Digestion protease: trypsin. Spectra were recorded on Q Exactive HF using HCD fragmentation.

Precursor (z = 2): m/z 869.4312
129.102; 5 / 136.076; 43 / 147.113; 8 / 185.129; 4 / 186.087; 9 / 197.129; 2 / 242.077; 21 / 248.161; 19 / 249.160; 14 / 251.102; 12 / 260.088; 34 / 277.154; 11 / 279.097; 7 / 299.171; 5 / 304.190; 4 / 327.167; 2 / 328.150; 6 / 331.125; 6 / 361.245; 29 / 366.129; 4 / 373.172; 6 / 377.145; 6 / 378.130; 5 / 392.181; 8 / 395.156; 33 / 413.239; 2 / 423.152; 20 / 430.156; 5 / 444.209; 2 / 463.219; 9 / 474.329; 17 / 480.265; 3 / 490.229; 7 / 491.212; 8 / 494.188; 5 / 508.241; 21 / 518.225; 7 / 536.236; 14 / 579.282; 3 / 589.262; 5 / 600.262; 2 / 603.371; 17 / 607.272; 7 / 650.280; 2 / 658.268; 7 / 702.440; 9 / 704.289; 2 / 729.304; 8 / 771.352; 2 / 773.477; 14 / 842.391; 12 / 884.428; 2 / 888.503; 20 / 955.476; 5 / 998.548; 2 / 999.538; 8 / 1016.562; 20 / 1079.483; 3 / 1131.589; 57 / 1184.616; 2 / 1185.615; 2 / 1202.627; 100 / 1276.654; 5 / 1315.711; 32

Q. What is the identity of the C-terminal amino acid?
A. Lysine (K)

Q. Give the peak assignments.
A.
y1-18	129.102
Imm-Y	136.076
y1	147.113
int LA	185.129
b3-18	242.077
y2	248.161
int YL-28	249.160
int DY-28	251.102
b3	260.088
int YL	277.154
int DY	279.097
y3	361.245
int SDY	366.129
int DYL	392.181
a4	395.156
int AVEI	413.239
b4	423.152
int ADQD	430.156
int DYLA	463.219
y4	474.329
a5	508.241
b5-18	518.225
b5	536.236
a6	579.282
b6-18	589.262
y5	603.371
b6	607.272
y6	702.440
b7-18	704.289
y7	773.477
y8	888.503
y9-18	998.548
y9-17	999.538
y9	1016.562
y10	1131.589
y11-18	1184.616
y11-18 iso1	1185.615
y11	1202.627
y12	1315.711

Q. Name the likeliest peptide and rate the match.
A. GSDYLADQDAVEILTK (confident, 99%)

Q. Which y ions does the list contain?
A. y1, y2, y3, y4, y5, y6, y7, y8, y9, y10, y11 and y12.

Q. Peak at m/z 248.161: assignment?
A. The m/z 248.161 peak is y2, meaning the last 2 residues (TK), charge 1+.